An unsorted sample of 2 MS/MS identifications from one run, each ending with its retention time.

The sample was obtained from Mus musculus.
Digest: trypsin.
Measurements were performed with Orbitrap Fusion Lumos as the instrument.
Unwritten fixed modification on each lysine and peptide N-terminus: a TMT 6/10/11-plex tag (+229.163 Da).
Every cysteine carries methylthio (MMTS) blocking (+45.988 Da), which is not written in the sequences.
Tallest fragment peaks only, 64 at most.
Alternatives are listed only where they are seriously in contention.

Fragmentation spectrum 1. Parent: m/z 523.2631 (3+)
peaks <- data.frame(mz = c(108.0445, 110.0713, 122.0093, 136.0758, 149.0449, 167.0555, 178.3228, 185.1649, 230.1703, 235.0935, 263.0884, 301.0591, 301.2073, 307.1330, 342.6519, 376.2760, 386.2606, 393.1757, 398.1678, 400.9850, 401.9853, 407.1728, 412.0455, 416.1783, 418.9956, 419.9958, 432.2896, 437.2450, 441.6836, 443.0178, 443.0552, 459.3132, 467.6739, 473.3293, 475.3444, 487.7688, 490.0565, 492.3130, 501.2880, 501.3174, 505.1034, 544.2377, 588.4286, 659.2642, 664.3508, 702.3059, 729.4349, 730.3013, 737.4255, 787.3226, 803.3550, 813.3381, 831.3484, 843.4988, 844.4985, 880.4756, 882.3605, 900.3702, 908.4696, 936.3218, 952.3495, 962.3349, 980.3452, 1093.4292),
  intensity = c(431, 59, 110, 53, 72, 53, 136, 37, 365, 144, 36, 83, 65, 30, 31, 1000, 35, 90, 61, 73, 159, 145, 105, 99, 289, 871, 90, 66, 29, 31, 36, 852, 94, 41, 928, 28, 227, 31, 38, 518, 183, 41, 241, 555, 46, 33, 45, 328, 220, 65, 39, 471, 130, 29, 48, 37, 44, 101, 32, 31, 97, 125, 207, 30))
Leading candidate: AY(+79.97)DATCLVK
Confidence in the match: 0.99
Runners-up: nothing close
Labelled peaks: {"y1": 376.2760, "y2": 475.3444, "y3": 588.4286, "y4": 737.4255, "b1": 301.2073, "b2": 544.2377, "b3": 659.2642, "b4": 730.3013, "b5": 831.3484, "b6": 980.3452, "b7": 1093.4292, "b5-H2O": 813.3381, "b6-H2O": 962.3349, "a4": 702.3059, "a5": 803.3550, "a6": 952.3495, "internal CL-CO": 235.0935, "internal CL": 263.0884, "Imm-Y": 136.0758, "intact tag": 230.1703}
Elution time: 57.3 minutes

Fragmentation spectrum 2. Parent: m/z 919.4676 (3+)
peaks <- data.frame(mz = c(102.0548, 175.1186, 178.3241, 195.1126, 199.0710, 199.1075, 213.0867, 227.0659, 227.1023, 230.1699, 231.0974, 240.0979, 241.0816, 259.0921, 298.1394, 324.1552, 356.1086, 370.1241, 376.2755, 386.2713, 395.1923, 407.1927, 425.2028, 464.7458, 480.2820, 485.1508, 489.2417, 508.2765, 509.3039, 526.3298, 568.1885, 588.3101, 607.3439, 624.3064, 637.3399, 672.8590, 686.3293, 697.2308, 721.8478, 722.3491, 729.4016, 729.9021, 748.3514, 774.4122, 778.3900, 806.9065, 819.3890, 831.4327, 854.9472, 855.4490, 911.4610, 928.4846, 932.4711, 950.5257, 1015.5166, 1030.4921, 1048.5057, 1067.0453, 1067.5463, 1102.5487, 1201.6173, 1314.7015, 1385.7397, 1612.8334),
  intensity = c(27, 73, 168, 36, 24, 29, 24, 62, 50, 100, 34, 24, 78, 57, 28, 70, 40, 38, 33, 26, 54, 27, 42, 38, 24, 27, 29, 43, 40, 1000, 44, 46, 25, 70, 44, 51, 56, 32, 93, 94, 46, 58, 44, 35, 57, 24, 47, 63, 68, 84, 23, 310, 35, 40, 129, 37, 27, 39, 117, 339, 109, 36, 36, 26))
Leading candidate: RGT(+79.97)PPETPPEALVSSPGSVVQADR
Confidence in the match: 0.98
Runners-up: nothing close
Labelled peaks: {"y1": 175.1186, "y4": 489.2417, "y5": 588.3101, "y7": 774.4122, "y8": 831.4327, "y9": 928.4846, "y9^2": 464.7458, "y10": 1015.5166, "y11": 1102.5487, "y12": 1201.6173, "y13": 1314.7015, "y14": 1385.7397, "y17^2": 854.9472, "y21^2": 1067.0453, "b1": 386.2713, "b3": 624.3064, "b7": 1048.5057, "b10^2": 686.3293, "b11^2": 721.8478, "b12^2": 778.3900, "y9-NH3": 911.4610, "b3-H3PO4": 526.3298, "b7-H3PO4": 950.5257, "b7-H2O": 1030.4921, "b10-H3PO4^2": 637.3399, "b11-H3PO4^2": 672.8590, "b12-H3PO4^2": 729.4016, "internal PP": 195.1126, "internal TP": 199.1075, "internal ET-H2O": 213.0867, "internal PE": 227.1023, "internal ET": 231.0974, "internal PEA": 298.1394, "internal PPE": 324.1552, "internal PPEA": 395.1923, "internal PPET": 425.2028, "internal PPEAL": 508.2765, "internal PPEALV": 607.3439, "Imm-E": 102.0548, "intact tag": 230.1699, "b11^2+i": 722.3491, "b12-H3PO4^2+i": 729.9021, "y17^2+i": 855.4490}
Elution time: 52.9 minutes